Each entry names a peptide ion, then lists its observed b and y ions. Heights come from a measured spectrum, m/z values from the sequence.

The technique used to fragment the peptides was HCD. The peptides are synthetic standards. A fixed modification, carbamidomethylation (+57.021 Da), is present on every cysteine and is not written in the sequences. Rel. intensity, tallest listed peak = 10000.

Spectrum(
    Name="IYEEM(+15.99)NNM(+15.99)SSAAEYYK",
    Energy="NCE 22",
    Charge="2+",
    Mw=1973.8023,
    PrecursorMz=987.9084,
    productMz=[147.11, 277.15, 310.18, 406.20, 473.24, 535.24, 602.28, 647.27, 673.32, 682.28, 720.79, 744.36, 785.31, 796.32, 831.39, 849.83, 910.36, 918.42, 931.37, 1057.40, 1065.46, 1144.43, 1179.50, 1231.46, 1293.54, 1302.50, 1373.53, 1440.58, 1502.58, 1569.62, 1665.64, 1698.66, 1828.70],
    intensity=[3210, 3657, 7485, 2581, 10000, 2534, 6323, 152, 5273, 2073, 2015, 3630, 5684, 1718, 3430, 9839, 1432, 5498, 5117, 1967, 2766, 942, 3159, 682, 4580, 1459, 2163, 3142, 3301, 2118, 1831, 1322, 1060],
    ann=["y1", "b2", "y2", "b3", "y3", "b4", "y4", "y11++", "y5", "b5", "y12++", "y6", "y13++", "b6", "y7", "y14++", "b7", "y8", "y15++", "b8", "y9", "b9", "y10", "b10", "y11", "b11", "b12", "y12", "b13", "y13", "b14", "y14", "b15"]
)

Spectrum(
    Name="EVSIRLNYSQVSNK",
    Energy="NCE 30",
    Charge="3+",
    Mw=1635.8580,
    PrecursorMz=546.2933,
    productMz=[131.08, 147.11, 229.12, 261.16, 348.19, 447.26, 575.31, 595.81, 604.82, 661.36, 662.35, 704.88, 754.41, 825.41],
    intensity=[285, 2427, 1261, 949, 3020, 3057, 2620, 430, 2130, 1611, 3293, 10000, 928, 957],
    ann=["y2++", "y1", "b2", "y2", "y3", "y4", "y5", "b10++", "y10++", "y11++", "y6", "y12++", "y13++", "y7"]
)

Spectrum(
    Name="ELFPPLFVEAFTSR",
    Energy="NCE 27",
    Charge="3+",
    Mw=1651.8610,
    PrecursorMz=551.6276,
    productMz=[175.12, 510.27, 581.30, 583.81, 632.34, 697.39, 705.87, 710.35, 809.42, 844.46, 956.48],
    intensity=[703, 4341, 4587, 1108, 10000, 2788, 1384, 6035, 1807, 4641, 1343],
    ann=["y1", "y4", "y5", "y10++", "y11++", "b6", "y12++", "y6", "y7", "b7", "y8"]
)

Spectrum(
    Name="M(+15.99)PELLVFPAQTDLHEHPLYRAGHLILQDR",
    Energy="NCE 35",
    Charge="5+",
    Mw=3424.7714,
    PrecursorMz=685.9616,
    productMz=[175.12, 245.10, 290.15, 374.14, 418.20, 447.76, 487.22, 511.79, 517.96, 531.29, 563.65, 589.84, 600.31, 644.37, 652.35, 671.37, 690.04, 699.37, 727.91, 728.39, 757.46, 762.07, 776.44, 804.76, 828.43, 844.97, 846.44, 860.79, 909.49, 978.02, 1022.57, 1034.56, 1092.08, 1093.59, 1142.59, 1142.60, 1206.63],
    intensity=[5317, 2196, 162, 2218, 629, 190, 4453, 186, 597, 1603, 406, 321, 7681, 1516, 1787, 2166, 1556, 6382, 587, 1414, 732, 2600, 10000, 1400, 5181, 5928, 2927, 3652, 3591, 2727, 540, 1410, 931, 368, 1055, 1055, 330],
    ann=["y1", "b2", "y2", "b3", "y3", "y7++", "b4", "y9++", "y13+++", "y4", "y14+++", "y10++", "b5", "y5", "y16+++", "y11++", "y17+++", "b6", "y12++", "y18+++", "y6", "y19+++", "y13++", "y20+++", "y21+++", "y14++", "b7", "y22+++", "y15++", "y16++", "y9", "y17++", "y18++", "y28+++", "b10", "y19++", "y20++"]
)